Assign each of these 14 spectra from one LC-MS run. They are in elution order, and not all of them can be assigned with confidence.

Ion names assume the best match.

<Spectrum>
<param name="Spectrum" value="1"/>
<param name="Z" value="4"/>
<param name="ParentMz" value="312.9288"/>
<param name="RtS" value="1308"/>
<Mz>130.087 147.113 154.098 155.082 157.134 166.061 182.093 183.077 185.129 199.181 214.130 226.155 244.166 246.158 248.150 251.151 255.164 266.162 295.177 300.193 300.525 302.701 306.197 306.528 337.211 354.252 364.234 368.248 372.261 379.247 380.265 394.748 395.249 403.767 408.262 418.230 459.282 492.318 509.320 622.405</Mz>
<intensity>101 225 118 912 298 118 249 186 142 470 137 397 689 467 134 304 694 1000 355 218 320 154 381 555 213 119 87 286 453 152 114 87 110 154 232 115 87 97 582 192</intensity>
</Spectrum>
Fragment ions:
y2 +AR	246.158
b2 +RG	214.130
b8^2+	418.230
Best candidate: RGPVGRPDAPAR (prob. 90%)
Calculated mass: 1247.6847 Da
Error: +1.1 ppm
Precursor neutral mass: 1247.686 Da

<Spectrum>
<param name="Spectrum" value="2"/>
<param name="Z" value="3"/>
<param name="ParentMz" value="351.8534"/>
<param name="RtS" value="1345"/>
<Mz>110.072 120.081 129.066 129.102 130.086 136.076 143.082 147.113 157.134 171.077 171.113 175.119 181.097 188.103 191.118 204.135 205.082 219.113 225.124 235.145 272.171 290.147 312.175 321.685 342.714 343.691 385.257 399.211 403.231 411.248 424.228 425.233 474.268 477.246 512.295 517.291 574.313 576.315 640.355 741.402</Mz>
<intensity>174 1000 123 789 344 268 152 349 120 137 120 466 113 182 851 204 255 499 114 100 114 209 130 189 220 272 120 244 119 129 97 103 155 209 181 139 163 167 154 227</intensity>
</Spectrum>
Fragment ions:
y1 +R	175.119
y3 +SH	399.211
y4 +L	512.295
y5 +Q	640.355
y6 +T	741.402
a2	188.103
imm(H)	110.072
Best candidate: NTPTQLSHR (prob. 99%)
Calculated mass: 1052.5363 Da
Error: +2.0 ppm
Precursor neutral mass: 1052.538 Da

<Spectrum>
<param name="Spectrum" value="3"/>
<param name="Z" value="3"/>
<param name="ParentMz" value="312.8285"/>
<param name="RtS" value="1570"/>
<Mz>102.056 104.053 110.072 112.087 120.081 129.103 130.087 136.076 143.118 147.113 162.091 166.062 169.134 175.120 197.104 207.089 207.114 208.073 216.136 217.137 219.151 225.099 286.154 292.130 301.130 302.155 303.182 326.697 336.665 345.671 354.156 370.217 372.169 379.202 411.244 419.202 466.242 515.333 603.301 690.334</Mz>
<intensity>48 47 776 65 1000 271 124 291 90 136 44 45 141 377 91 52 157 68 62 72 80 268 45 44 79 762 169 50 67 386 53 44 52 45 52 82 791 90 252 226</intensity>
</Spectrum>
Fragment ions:
y1 +R	175.120
y2 +Q	303.182
y3 +Y	466.242
y4 +H	603.301
y4^2+	302.155
y5 +S	690.334
y5^2+	345.671
y6^2+ +F	419.202
y2-NH3	286.154
y5-H2O^2+	336.665
a2	219.151
internal SH-CO	197.104
internal SH-H2O	207.089
internal SH	225.099
internal YQ	292.130
internal HY	301.130
internal FSH-H2O	354.156
internal FSH	372.169
imm(H)	110.072
imm(R-NH3)	112.087
imm(F)	120.081
imm(Y)	136.076
Best candidate: VFSHYQR (prob. 99%)
Calculated mass: 935.4613 Da
Error: +2.5 ppm
Precursor neutral mass: 935.464 Da

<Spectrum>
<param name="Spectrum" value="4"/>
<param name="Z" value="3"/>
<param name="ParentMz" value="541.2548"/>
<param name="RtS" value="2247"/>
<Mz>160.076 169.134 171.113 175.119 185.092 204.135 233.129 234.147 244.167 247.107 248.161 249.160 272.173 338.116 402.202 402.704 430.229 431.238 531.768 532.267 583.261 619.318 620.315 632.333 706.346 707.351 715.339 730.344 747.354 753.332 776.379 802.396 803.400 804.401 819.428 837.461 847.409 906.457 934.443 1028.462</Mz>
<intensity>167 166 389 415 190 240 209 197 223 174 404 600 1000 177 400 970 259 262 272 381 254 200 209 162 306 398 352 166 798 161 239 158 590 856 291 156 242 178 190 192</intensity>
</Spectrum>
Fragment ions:
y2 +TK	248.161
y9	1028.462
y10^2+ +H	583.261
a2	233.129
Best candidate: YPPVHSAEYNTDTK (prob. 60%)
Precursor neutral mass: 1620.743 Da

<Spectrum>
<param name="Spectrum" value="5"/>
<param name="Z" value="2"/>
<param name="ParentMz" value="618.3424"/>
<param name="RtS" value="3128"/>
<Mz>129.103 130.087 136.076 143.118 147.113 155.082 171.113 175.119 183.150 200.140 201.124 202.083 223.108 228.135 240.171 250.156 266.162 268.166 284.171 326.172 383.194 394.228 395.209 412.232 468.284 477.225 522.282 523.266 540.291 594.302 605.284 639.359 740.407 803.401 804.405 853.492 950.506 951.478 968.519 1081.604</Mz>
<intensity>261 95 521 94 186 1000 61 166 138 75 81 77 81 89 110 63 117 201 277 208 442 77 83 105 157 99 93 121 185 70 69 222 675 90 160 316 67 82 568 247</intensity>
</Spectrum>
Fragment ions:
y1 +K	147.113
y2 +H	284.171
y3 +Q	412.232
y4 +Q	540.291
y5 +V	639.359
y6 +T	740.407
y7 +I	853.492
y8 +D	968.519
y9 +L	1081.604
b2 +GP	155.082
b3 +L	268.166
b4 +D	383.194
y1-H2O	129.103
y1-NH3	130.087
y2-H2O	266.162
y3-NH3	395.209
y4-H2O	522.282
y4-NH3	523.266
y8-H2O	950.506
b3-H2O	250.156
a3	240.171
internal VQ-CO	200.140
internal TV	201.124
internal VQ	228.135
internal PLD	326.172
Best candidate: GPLDITVQQHK (prob. 99%)
Calculated mass: 1234.6670 Da
Error: +2.6 ppm
Precursor neutral mass: 1234.670 Da

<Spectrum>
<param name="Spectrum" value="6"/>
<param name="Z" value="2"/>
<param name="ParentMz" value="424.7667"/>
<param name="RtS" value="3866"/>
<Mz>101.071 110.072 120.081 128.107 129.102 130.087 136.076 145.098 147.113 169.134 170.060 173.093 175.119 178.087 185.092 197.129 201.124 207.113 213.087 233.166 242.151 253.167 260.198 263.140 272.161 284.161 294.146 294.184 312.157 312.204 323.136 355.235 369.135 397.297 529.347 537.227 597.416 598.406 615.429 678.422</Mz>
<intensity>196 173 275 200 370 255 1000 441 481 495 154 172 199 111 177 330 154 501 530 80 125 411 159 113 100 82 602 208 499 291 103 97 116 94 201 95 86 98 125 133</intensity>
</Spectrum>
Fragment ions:
y1 +K	147.113
y2 +I	260.198
y6	678.422
b3 +VAT	272.161
y1-H2O	129.102
y1-NH3	130.087
imm(F)	120.081
Best candidate: VATGFIIK (prob. 90%)
Calculated mass: 847.5167 Da
Error: +2.5 ppm
Precursor neutral mass: 847.519 Da

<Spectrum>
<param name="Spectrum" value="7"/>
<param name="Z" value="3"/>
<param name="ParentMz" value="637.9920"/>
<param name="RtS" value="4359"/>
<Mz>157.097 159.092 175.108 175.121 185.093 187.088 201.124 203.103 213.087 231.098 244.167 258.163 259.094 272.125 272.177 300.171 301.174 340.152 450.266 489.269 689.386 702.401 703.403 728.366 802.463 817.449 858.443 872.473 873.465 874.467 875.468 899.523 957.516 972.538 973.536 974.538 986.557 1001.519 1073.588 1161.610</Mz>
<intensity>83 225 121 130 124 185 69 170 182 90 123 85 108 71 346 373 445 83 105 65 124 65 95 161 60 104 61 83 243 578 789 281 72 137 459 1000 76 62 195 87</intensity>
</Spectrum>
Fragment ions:
y2 +PK	244.167
y7	872.473
y8 +E	1001.519
y12^2+	728.366
b2 +EE	259.094
b3-H2O	340.152
a2	231.098
Best candidate: EEVVPDLEEEELEKPK (prob. 90%)
Calculated mass: 1910.9361 Da
Error: +9.5 ppm
Precursor neutral mass: 1910.954 Da
Apparently also in the isolation window: TTSSPLSLVQDK [z=2] - b2 203.103, y4 489.269, y6 689.386, y8 899.523, y9 986.557, y10 1073.588

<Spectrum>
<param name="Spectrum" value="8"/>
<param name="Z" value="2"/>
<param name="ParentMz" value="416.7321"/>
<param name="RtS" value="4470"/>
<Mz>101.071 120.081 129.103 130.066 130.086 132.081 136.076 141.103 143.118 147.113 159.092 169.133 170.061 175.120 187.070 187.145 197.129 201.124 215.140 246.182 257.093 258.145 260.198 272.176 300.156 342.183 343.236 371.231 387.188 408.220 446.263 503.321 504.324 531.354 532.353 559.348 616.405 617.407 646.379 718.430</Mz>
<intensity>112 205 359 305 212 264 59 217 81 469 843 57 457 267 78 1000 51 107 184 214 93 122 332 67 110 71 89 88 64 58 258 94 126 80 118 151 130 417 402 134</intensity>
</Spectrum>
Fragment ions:
y1 +K	147.113
y2 +L	260.198
y4 +GE	446.263
y5 +I	559.348
y6 +S	646.379
y1-H2O	129.103
y1-NH3	130.086
y3-H2O	371.231
prec-NH3^2+	408.220
internal SIG	258.145
internal IGE	300.156
internal SIGE	387.188
imm(W)	159.092
Best candidate: WSIGELK (prob. 99%)
Calculated mass: 831.4491 Da
Error: +0.7 ppm
Precursor neutral mass: 831.450 Da

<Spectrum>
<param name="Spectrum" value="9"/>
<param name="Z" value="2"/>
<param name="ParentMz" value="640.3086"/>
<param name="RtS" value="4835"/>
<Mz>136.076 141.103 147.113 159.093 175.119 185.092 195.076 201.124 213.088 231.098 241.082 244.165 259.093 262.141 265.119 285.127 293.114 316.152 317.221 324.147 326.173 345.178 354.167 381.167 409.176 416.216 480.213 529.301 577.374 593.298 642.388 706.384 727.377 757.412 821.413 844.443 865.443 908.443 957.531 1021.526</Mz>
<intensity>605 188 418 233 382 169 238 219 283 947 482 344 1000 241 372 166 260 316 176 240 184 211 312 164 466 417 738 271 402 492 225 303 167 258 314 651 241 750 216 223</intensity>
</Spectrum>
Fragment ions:
y1 +K	147.113
y2 +D	262.141
y3 +M(+15.99)	409.176
y4 +A	480.213
y5 +L	593.298
y6 +L	706.384
y7 +D	821.413
y8 +S	908.443
y9 +I	1021.526
b2 +EE	259.093
y4-CH4SO	416.216
y5-CH4SO	529.301
y6-CH4SO	642.388
y6-NH3^2+	345.178
y7-CH4SO	757.412
y8-CH4SO	844.443
y9-CH4SO	957.531
b2-H2O	241.082
b3-H2O	354.167
a2	231.098
internal IS	201.124
internal ISD	316.152
Best candidate: EEISDLLAM(+15.99)DK (prob. 99%)
Calculated mass: 1278.6013 Da
Error: +1.0 ppm
Precursor neutral mass: 1278.603 Da

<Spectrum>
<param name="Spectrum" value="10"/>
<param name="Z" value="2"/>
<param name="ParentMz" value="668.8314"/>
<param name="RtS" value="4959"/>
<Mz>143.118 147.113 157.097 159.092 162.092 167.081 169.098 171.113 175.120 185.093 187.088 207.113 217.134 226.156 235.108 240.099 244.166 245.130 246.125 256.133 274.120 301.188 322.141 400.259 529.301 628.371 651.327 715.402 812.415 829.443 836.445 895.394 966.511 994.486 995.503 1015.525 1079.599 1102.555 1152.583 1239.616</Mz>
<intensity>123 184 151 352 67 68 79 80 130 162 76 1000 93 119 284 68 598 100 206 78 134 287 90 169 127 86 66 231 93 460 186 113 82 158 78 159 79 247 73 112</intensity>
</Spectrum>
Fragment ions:
y1 +K	147.113
y2 +P	244.166
y3 +G	301.188
y4 +V	400.259
y5 +E	529.301
y6 +V	628.371
y7 +S	715.402
y8 +N	829.443
y9 +W	1015.525
y10 +S	1102.555
b2 +SF	235.108
b3 +S	322.141
y2-H2O	226.156
y8-NH3	812.415
a2	207.113
internal VG	157.097
internal SW-CO	246.125
internal SW	274.120
imm(W)	159.092
Best candidate: SFSWNSVEVGPK (prob. 99%)
Calculated mass: 1335.6459 Da
Error: +1.7 ppm
Precursor neutral mass: 1335.648 Da

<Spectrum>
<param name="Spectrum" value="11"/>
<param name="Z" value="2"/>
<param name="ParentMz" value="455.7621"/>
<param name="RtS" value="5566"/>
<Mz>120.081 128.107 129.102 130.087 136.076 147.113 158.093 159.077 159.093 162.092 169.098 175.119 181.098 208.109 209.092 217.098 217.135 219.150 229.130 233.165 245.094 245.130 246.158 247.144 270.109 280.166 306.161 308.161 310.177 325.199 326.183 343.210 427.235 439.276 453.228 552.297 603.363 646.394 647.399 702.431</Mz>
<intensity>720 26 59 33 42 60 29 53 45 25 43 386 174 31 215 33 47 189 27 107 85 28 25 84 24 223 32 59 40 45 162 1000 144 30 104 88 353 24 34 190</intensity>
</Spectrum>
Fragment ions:
y1 +R	175.119
y2 +A	246.158
y3 +P	343.210
y5 +FI	603.363
y6 +V	702.431
b2 +(-17.03)-QP	209.092
b3 +V	308.161
y1-NH3	158.093
y2-NH3	229.130
y3-H2O	325.199
y3-NH3	326.183
a2	181.098
a3	280.166
internal PA	169.098
internal VF-CO	219.150
internal VF	247.144
imm(F)	120.081
Best candidate: (-17.03)-QPVFIPAR (prob. 98%)
Calculated mass: 909.5072 Da
Error: +2.6 ppm
Precursor neutral mass: 909.510 Da

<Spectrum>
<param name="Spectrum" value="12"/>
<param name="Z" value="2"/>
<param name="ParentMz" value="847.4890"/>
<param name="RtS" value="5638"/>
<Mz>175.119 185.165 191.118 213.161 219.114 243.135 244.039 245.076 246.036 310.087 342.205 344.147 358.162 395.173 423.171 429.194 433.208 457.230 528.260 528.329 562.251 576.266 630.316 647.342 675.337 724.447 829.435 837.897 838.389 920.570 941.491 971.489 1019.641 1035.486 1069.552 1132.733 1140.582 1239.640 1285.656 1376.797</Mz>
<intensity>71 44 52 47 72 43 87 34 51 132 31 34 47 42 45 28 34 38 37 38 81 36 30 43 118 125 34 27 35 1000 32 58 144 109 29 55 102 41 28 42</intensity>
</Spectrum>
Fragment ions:
y1 +R	175.119
y4 +PQK	528.329
y6 +PV	724.447
y8 +PV	920.570
y9 +V	1019.641
y10 +L	1132.733
y12 +DE	1376.797
b2 +AF	219.114
b4 +VD	433.208
b5 +E	562.251
b6 +L	675.337
a2	191.118
a6	647.342
internal LV-CO	185.165
internal LV	213.161
internal EL	243.135
internal DE	245.076
internal ELV	342.205
internal VDE	344.147
internal DEL	358.162
internal VDEL	457.230
Best candidate: AFVDELVPVPVPQKR (prob. 99%)
Calculated mass: 1692.9563 Da
Error: +4.2 ppm
Precursor neutral mass: 1692.963 Da

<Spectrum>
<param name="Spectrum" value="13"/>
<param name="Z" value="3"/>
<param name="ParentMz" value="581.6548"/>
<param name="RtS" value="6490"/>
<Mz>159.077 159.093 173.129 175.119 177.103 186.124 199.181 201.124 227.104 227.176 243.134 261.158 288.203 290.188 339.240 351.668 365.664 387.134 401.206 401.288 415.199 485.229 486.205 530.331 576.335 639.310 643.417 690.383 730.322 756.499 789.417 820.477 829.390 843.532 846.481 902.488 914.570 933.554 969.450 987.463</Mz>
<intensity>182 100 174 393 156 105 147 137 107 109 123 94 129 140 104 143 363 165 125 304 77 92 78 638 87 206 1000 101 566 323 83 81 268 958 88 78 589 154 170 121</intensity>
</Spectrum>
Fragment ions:
y1 +R	175.119
y2 +L	288.203
y3 +L	401.288
y4 +E	530.331
y5 +L	643.417
y6 +L	756.499
y7 +S	843.532
y8 +A	914.570
b2 +TG	159.077
b7	730.322
b7^2+	365.664
b8 +V	829.390
b8^2+	415.199
b10 +AS	987.463
b10-H2O	969.450
b10-H2O^2+	485.229
internal SL-CO	173.129
internal GK	186.124
internal LL-CO	199.181
internal SL	201.124
internal PE	227.104
internal LL	227.176
internal LE	243.134
internal PEC(+57.02)	387.134
internal PEC(+57.02)V	486.205
Best candidate: TGGKPEC(+57.02)VASLLELLR (prob. 99%)
Calculated mass: 1741.9397 Da
Error: +1.7 ppm
Precursor neutral mass: 1741.943 Da

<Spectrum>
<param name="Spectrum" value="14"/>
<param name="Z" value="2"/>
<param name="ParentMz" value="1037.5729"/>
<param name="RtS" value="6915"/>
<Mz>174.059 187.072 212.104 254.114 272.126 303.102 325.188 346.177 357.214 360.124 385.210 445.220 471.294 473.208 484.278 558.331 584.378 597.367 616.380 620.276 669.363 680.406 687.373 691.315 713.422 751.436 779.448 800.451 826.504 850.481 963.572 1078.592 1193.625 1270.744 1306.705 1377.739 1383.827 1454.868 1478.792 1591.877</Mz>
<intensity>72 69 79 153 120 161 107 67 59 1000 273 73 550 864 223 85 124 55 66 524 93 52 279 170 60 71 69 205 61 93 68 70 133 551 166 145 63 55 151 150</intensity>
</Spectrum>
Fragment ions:
y4	471.294
y5 +I	584.378
y6 +E	713.422
y7 +L	826.504
y11	1270.744
y12 +I	1383.827
y13 +A	1454.868
b1 +(+42.01)-M	174.059
b2 +E	303.102
b3 +G	360.124
b4 +L	473.208
b5 +F	620.276
b6 +A	691.315
y3-NH3	357.214
internal EG	187.072
internal PN	212.104
internal IPN	325.188
internal PFT	346.177
internal PFTVL	558.331
internal PFTVLE	687.373
Best candidate: (+42.01)-MEGLFAIPFTVLEIPNIK (prob. 99%)
Calculated mass: 2073.1220 Da
Error: +4.4 ppm
Precursor neutral mass: 2073.131 Da

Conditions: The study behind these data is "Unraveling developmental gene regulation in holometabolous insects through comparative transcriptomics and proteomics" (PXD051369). Species: Bombyx mori. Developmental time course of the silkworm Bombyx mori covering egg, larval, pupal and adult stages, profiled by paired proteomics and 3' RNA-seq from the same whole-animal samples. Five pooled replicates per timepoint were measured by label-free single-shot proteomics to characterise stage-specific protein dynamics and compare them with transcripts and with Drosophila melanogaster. Recorded for this sample: material: whole animal; time: pupa, day 3 post-pupation; stage: pupa. Peptides were produced with trypsin as the protease. Data were collected with HCD fragmentation on Orbitrap Exploris 480.